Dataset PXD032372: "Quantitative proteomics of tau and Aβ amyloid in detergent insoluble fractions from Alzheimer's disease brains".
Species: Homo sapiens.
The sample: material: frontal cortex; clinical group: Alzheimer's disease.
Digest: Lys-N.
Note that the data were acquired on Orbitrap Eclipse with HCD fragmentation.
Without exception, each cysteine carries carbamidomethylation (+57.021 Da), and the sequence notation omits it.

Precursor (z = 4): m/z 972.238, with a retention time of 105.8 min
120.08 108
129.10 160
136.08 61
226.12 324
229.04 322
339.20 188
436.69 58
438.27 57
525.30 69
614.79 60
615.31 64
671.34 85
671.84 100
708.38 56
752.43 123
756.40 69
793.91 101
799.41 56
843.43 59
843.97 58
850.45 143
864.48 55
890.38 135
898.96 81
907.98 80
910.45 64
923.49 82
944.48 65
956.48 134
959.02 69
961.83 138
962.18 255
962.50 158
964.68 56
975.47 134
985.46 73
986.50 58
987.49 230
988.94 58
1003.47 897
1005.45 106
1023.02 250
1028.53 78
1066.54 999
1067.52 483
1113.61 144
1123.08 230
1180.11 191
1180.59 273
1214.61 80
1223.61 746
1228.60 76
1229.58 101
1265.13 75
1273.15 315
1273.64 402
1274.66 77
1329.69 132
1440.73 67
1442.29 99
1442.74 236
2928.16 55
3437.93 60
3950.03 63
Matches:
- KEGTDSSQGIPQLVSNISACQVIAEAVRTTLGPRGMD - fairly confident
Modified residues: only the fixed ones
Bond coverage: 11 of 36
From protein: T-complex protein 1 subunit eta (CCT7, Q99832)
Protein positions: 10-46
Organism: Homo sapiens
Neutral mass: 3884.923 Da
Order not fixed by the main ion series: K1-G9, P11-Q12, C20-V22, I23-D37
Peak labels:
- 226.12: PQ internal
- 339.20: IPQ internal
- 436.69: b9-H2O++
- 438.27: PQLV internal
- 614.79: b12++
- 671.34: b13++
- 671.84: b13++ isotope
- 793.91: y15++
- 890.38: b9
- 898.96: y17-NH3++
- 961.83: y27+++
- 975.47: a10
- 985.46: b10-H2O
- 987.49: y18++
- 1003.47: b10
- 1023.02: y19++
- 1066.54: y20++
- 1123.08: y21++
- 1180.11: y22++
- 1214.61: y23-H2O++
- 1223.61: y23++
- 1228.60: b12
- 1273.15: y24++
- 1329.69: y25++
- 1440.73: b14